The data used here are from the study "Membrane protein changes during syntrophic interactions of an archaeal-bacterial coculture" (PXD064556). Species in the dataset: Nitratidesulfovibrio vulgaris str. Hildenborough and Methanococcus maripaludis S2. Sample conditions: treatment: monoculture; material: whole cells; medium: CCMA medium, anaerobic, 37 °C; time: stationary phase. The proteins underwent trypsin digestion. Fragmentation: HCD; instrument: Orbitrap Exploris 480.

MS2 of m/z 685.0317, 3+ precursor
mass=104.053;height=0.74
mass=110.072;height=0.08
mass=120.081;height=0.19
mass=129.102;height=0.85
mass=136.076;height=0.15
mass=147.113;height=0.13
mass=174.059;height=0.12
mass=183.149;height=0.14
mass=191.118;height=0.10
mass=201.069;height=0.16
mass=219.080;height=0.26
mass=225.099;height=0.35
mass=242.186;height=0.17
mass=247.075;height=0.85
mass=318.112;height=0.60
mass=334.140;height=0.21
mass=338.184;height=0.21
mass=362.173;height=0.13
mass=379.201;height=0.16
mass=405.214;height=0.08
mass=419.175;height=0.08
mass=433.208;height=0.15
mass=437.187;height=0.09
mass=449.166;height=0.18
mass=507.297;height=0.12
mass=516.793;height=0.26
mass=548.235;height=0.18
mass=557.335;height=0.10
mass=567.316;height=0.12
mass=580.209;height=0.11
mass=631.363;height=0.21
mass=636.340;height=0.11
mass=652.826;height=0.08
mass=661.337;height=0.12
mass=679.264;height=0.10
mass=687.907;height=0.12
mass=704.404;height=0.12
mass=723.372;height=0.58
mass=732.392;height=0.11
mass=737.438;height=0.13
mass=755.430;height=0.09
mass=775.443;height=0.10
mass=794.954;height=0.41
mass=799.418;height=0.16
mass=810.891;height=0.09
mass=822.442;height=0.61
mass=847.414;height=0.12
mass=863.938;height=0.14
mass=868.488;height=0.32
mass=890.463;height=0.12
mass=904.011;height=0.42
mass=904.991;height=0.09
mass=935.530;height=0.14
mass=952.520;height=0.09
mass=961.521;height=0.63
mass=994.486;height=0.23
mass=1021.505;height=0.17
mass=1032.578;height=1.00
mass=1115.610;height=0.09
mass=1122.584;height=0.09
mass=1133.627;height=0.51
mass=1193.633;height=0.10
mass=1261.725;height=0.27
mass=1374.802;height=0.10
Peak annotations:
y1 +K 147.113
y3 +TM 379.201
y4 +K 507.297
y5 +E 636.340
y6 +S 723.372
y7 +V 822.442
y8 +I 935.530
y9 +P 1032.578
y9^2+ 516.793
y10 +T 1133.627
y10^2+ 567.316
y11 +K 1261.725
y11^2+ 631.363
y12 +I 1374.802
y12^2+ 687.907
y13^2+ +V 737.438
y14^2+ +D 794.954
y15^2+ +F 868.488
y16^2+ +A 904.011
y17^2+ +D 961.521
b2 +MD 247.075
b3 +A 318.112
b5 +FD 580.209
b9 1021.505
y1-H2O 129.102
y3-NH3 362.173
y10-H2O 1115.610
y17-H2O^2+ 952.520
a2 219.080
int(IK) 242.186
int(DAF) 334.140
int(AFDV) 433.208
int(DAFD) 449.166
immonium M 104.053
immonium F 120.081
ID: MDAFDVIKTPIVSEKTMK
Confidence: firm
PTMs: none | Formula: C91H153N21O28S2 | Precursor error: +4.7 ppm | Explained intensity: 75% | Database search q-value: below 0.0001 | Protein match: Large ribosomal subunit protein uL23 (rpl23, Q6LX09) | Location: 1-18 | Measured neutral mass: 2052.073 Da